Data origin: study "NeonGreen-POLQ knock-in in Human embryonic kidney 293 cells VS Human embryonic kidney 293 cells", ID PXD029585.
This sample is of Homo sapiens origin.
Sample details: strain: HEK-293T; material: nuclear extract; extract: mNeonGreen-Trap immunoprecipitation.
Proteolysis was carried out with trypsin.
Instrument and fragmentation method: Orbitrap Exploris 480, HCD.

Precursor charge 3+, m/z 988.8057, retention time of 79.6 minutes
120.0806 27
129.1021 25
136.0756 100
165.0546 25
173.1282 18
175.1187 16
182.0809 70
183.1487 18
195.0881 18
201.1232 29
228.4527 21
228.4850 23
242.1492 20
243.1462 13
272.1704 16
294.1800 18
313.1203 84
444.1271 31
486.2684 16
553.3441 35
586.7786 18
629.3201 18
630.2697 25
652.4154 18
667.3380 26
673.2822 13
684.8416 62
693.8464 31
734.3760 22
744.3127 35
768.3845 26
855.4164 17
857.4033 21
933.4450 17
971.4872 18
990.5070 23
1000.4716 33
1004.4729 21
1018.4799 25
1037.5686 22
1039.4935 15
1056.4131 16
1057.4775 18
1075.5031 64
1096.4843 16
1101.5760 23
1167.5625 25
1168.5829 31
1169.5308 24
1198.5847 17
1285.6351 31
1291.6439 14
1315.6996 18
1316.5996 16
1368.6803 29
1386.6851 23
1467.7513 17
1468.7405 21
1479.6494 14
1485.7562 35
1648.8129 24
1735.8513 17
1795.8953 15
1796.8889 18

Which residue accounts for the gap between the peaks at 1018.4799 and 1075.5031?
The distance between the peaks is 57.0232, which fits the residue mass of glycine (G), 57.0215.

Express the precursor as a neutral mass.
Evaluating 3 × (m/z − 1.00728) gives 2963.395 Da.

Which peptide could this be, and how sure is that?
VTETVHTSYGPITVYFLNKEDEGAMY - 0.99

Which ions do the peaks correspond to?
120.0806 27 imm(F)
129.1021 25 unknown
136.0756 100 imm(Y)
165.0546 25 unknown
173.1282 18 a2
175.1187 16 unknown
182.0809 70 y1
183.1487 18 unknown
195.0881 18 unknown
201.1232 29 b2
228.4527 21 unknown
228.4850 23 unknown
242.1492 20 unknown
243.1462 13 int. NK
272.1704 16 unknown
294.1800 18 unknown
313.1203 84 y2
444.1271 31 unknown
486.2684 16 unknown
553.3441 35 unknown
586.7786 18 b11^2
629.3201 18 unknown
630.2697 25 unknown
652.4154 18 unknown
667.3380 26 b6
673.2822 13 unknown
684.8416 62 b13-H2O^2
693.8464 31 b13^2
734.3760 22 b14-H2O^2
744.3127 35 unknown
768.3845 26 b7
855.4164 17 b8
857.4033 21 unknown
933.4450 17 unknown
971.4872 18 unknown
990.5070 23 unknown
1000.4716 33 b9-H2O
1004.4729 21 unknown
1018.4799 25 b9
1037.5686 22 unknown
1039.4935 15 unknown
1056.4131 16 y9
1057.4775 18 b10-H2O
1075.5031 64 b10
1096.4843 16 unknown
1101.5760 23 unknown
1167.5625 25 unknown
1168.5829 31 unknown
1169.5308 24 unknown
1198.5847 17 unknown
1285.6351 31 b12
1291.6439 14 unknown
1315.6996 18 unknown
1316.5996 16 unknown
1368.6803 29 b13-H2O
1386.6851 23 b13
1467.7513 17 b14-H2O
1468.7405 21 unknown
1479.6494 14 y12
1485.7562 35 b14
1648.8129 24 b15
1735.8513 17 unknown
1795.8953 15 b16
1796.8889 18 b16 13C

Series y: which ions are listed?
y1, y2, y9 and y12.